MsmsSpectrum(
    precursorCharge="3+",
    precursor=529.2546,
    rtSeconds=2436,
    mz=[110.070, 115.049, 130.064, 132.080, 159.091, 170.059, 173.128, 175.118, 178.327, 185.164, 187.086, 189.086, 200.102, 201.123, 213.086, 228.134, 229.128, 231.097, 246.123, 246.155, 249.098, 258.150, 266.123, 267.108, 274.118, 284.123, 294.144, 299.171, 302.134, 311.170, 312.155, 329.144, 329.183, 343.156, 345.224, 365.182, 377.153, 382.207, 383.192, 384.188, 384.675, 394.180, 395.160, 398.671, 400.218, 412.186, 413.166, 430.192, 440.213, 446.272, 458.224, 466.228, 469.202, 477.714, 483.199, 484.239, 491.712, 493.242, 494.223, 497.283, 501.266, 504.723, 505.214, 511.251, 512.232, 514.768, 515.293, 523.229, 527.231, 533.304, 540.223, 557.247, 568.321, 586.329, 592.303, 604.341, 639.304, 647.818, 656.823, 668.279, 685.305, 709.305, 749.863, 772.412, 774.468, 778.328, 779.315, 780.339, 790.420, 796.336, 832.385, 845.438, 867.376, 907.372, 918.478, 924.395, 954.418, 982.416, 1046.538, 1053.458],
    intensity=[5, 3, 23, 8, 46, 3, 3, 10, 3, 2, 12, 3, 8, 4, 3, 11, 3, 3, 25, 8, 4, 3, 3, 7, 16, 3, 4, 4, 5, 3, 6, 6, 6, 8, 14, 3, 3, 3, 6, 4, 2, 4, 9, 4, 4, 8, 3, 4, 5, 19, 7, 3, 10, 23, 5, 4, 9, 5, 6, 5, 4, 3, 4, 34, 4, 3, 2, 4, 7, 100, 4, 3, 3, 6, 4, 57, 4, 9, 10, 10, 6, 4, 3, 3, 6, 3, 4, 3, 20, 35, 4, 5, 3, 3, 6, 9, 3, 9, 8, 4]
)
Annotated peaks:
| m/z | ion |
|---|---|
| 175.118 | y1 +R |
| 246.155 | y2 +A |
| 345.224 | y3 +V |
| 446.272 | y4 +T |
| 533.304 | y5 +S |
| 604.341 | y6 +A |
| 790.420 | y7 +W |
| 918.478 | y8 +Q |
| 1046.538 | y9 +Q |
| 592.303 | y10^2 +H |
| 656.823 | y11^2 +E |
| 749.863 | y12^2 +W |
| 274.118 | b2 +SW |
| 540.223 | b4 +EH |
| 668.279 | b5 +Q |
| 796.336 | b6 +Q |
| 398.671 | b6^2 |
| 982.416 | b7 +W |
| 491.712 | b7^2 |
| 1053.458 | b8 +A |
| 527.231 | b8^2 |
| 229.128 | y2-17 |
| 515.293 | y5-18 |
| 258.150 | y5-18^2 |
| 586.329 | y6-18 |
| 772.412 | y7-18 |
| 514.768 | y9-18^2 |
| 647.818 | y11-18^2 |
| 778.328 | b6-18 |
| 779.315 | b6-17 |
| 483.199 | b7-17^2 |
| 246.123 | a2 |
| 954.418 | a7 |
| 173.128 | internal TV-28 |
| 189.086 | internal ST |
| 201.123 | internal TV |
| 249.098 | internal EH-18 |
| 266.123 | internal HQ |
| 267.108 | internal EH |
| 394.180 | internal HQQ |
| 523.229 | internal EHQQ |
| 110.070 | Imm-H |
| 159.091 | Imm-W |
Proposed peptide: SWEHQQWASTVAR
Reliability: 99%
Not ruled out: none in contention
Mods: none
Formula: C70H100N22O21
Monoisotopic mass: 1584.7433 Da
Explained intensity: 60%
Cleavages seen: 12 of 12
Precursor neutral mass: 1584.742 Da
Order not shown by the fragments: none

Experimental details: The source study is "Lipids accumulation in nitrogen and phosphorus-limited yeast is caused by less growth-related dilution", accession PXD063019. Species listed for the study: Yarrowia lipolytica and Rhodotorula toruloides. Conditions of this sample: strain: IFO0880; material: cells; method: label-free data-dependent acquisition, Orbitrap Fusion Lumos. The proteins had been digested by trypsin. Precursor fragmentation: HCD.